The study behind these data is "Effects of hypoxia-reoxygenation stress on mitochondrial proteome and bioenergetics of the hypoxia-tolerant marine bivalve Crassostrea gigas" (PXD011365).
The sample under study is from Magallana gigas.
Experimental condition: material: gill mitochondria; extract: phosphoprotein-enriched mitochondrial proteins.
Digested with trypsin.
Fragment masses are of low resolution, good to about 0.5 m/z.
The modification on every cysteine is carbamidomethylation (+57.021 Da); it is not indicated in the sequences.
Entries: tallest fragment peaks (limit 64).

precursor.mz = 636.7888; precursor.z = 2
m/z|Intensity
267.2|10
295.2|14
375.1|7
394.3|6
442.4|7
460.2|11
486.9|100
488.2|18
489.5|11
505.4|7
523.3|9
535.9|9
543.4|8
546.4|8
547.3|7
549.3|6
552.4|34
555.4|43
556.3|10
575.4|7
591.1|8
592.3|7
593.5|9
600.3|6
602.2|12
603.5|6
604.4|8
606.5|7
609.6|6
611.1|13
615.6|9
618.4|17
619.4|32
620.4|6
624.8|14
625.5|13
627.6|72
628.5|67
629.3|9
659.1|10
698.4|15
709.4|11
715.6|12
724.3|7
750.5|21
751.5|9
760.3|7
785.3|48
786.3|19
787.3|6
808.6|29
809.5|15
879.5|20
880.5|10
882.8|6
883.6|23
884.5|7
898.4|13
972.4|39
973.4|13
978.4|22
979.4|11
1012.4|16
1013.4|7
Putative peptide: YPNLSAYCER (99%)
Modified residues: only the fixed ones
Elemental formula: C55H81N15O18S
Matched intensity: 26%
Bond coverage: 5 of 9
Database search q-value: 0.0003
Neutral mass: 1271.563 Da
Fragment annotation:
prec-H2O++ 627.6
y6 785.3
y9++ 555.4
y6 isotope 786.3
b4 488.2
y8 1012.4
y5 698.4
y7 898.4
a4 460.2
b5 575.4
y8 isotope 1013.4
b3 375.1